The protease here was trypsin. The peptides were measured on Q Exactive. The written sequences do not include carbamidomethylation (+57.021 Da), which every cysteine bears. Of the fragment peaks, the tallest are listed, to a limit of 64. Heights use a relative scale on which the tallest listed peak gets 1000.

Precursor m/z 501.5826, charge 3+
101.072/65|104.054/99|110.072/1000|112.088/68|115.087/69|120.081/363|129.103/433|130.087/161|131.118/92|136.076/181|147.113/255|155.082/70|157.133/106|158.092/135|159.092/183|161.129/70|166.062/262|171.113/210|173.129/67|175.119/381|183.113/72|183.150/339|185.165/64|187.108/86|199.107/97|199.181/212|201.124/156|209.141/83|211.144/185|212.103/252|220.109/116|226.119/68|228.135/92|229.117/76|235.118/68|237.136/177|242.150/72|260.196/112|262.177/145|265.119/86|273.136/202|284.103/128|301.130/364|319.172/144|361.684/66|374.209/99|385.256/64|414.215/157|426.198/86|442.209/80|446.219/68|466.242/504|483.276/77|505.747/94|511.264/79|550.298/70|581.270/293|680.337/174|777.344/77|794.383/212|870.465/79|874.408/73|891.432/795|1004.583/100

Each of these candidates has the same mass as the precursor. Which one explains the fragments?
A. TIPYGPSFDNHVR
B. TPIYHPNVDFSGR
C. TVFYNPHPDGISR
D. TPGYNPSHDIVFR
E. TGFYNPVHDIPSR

It's B: TPIYHPNVDFSGR. Counting the matched b and y ions gives 2 for A, 9 for B, 3 for C, 2 for D and 1 for E.

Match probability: 0.99
Assigned peaks:
| m/z | ion |
|---|---|
| 110.072 | imm(H) |
| 891.432 | y8 |
| 466.242 | y4 |
| 175.119 | y1 |
| 301.130 | int YH |
| 120.081 | imm(F) |
| 183.150 | int PI-CO |
| 581.270 | y5 |
| 212.103 | int PN |
| 794.383 | y7 |
| 171.113 | a2 |
| 273.136 | int YH-CO |
| 211.144 | int PI |
| 136.076 | imm(Y) |
| 680.337 | y6 |
| 414.215 | int IYH |
| 319.172 | y3 |
| 158.092 | y1-NH3 |
| 374.209 | int PIY |
| 199.107 | b2 |
| 505.747 | y9-H2O++ |
| 426.198 | int PNVD |
| 511.264 | int PIYH |
| 777.344 | y7-NH3 |
| 874.408 | y8-NH3 |
| 446.219 | y8++ |
| 112.088 | imm(R-NH3) |
| 235.118 | int HP |